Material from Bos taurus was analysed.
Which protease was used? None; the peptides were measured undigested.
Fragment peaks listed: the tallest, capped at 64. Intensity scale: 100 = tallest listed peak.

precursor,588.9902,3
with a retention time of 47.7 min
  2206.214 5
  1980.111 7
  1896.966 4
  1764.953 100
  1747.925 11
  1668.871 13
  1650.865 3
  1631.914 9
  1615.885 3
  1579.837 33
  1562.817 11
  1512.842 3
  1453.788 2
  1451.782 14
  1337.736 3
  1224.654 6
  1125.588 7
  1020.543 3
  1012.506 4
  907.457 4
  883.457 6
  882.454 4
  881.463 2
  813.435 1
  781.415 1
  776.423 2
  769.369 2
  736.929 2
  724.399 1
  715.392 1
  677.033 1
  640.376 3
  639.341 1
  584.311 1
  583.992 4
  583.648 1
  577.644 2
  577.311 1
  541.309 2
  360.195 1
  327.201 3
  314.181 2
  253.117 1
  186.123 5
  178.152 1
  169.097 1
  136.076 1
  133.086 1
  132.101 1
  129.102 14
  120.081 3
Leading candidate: GKQNLVIMGRKTWFS
P(correct): 99%
Calculated monoisotopic mass: 1763.9505 Da
Mass error: -1.0 ppm
Explained intensity: 64%
Cleavages seen: 8 of 14
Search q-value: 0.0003
Protein match: Dihydrofolate reductase (DHFR, P00376)
Residues: 46-60
Organism: Bos taurus
Measured neutral mass: 1763.949 Da
Marked peaks:
  2206.214 5 (?)
  1980.111 7 (?)
  1896.966 4 (?)
  1764.953 100 (p)
  1747.925 11 (?)
  1668.871 13 (?)
  1650.865 3 (?)
  1631.914 9 (?)
  1615.885 3 (?)
  1579.837 33 (y13)
  1562.817 11 (y13-17)
  1512.842 3 (b13)
  1453.788 2 (?)
  1451.782 14 (y12)
  1337.736 3 (y11)
  1224.654 6 (y10)
  1125.588 7 (y9)
  1020.543 3 (?)
  1012.506 4 (y8)
  907.457 4 (?)
  883.457 6 (?)
  882.454 4 (?)
  881.463 2 (y7)
  813.435 1 (?)
  781.415 1 (y13-18^2)
  776.423 2 (?)
  769.369 2 (?)
  736.929 2 (?)
  724.399 1 (?)
  715.392 1 (?)
  677.033 1 (?)
  640.376 3 (b6)
  639.341 1 (?)
  584.311 1 (?)
  583.992 4 (?)
  583.648 1 (?)
  577.644 2 (?)
  577.311 1 (?)
  541.309 2 (b5)
  360.195 1 (?)
  327.201 3 (int(NLV))
  314.181 2 (b3)
  253.117 1 (y2)
  186.123 5 (b2)
  178.152 1 (?)
  169.097 1 (b2-17)
  136.076 1 (?)
  133.086 1 (?)
  132.101 1 (?)
  129.102 14 (?)
  120.081 3 (imm F)